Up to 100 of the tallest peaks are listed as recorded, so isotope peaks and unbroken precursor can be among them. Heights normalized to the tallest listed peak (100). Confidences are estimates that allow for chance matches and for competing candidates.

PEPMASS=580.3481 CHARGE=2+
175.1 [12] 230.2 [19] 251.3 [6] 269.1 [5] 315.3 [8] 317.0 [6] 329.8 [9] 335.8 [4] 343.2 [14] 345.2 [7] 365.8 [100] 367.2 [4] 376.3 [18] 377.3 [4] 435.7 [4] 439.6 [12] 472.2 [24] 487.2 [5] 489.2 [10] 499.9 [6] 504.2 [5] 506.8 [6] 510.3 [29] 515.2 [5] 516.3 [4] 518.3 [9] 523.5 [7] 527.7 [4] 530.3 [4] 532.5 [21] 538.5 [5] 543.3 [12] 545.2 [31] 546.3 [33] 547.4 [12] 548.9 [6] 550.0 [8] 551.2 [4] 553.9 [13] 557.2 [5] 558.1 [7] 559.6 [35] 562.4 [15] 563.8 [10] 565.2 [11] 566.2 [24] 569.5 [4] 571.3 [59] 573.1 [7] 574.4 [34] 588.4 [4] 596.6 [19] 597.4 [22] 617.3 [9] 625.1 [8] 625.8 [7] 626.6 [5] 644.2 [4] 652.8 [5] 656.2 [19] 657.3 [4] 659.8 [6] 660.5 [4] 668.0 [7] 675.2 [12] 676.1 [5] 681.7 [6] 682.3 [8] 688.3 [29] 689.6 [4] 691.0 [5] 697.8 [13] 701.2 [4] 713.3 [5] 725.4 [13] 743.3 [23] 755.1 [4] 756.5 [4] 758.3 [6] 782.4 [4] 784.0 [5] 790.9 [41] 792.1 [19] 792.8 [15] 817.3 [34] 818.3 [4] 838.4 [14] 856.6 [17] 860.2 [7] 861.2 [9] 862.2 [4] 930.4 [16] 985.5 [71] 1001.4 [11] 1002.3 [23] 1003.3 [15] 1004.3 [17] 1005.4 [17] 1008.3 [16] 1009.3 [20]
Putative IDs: {"(tmt)-IEALSLER": "firm, 99%"}
Calculated monoisotopic mass: 1158.6811 Da; Share of listed intensity explained: 28%; Backbone bonds with an ion: 7 of 7; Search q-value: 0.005
Fragment annotation:
ion	m/z
y1	175.1
a1	315.3
b1	343.2
b2	472.2
y4-NH3	487.2
y4	504.2
a3	515.2
b3	543.3
precursor-H2O++	571.3
y5	617.3
b4	656.2
b4 M+1	657.3
y6	688.3
b5-H2O	725.4
b5	743.3
y7	817.3
y7 M+1	818.3
b6-H2O	838.4
b6	856.6
b7	985.5

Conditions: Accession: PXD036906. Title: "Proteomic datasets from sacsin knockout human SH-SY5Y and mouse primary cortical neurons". The biological source of the sample is Mus musculus. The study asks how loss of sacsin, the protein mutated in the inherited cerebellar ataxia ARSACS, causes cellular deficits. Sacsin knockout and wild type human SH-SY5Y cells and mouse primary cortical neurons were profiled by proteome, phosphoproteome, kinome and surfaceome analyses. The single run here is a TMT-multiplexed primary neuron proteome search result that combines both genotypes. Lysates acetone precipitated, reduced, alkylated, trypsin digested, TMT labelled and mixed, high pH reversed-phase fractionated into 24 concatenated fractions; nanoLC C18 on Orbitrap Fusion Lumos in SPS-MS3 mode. Peptides were produced with trypsin as the protease. Fragmentation was carried out by CID. Fragment tolerance: 0.5 m/z.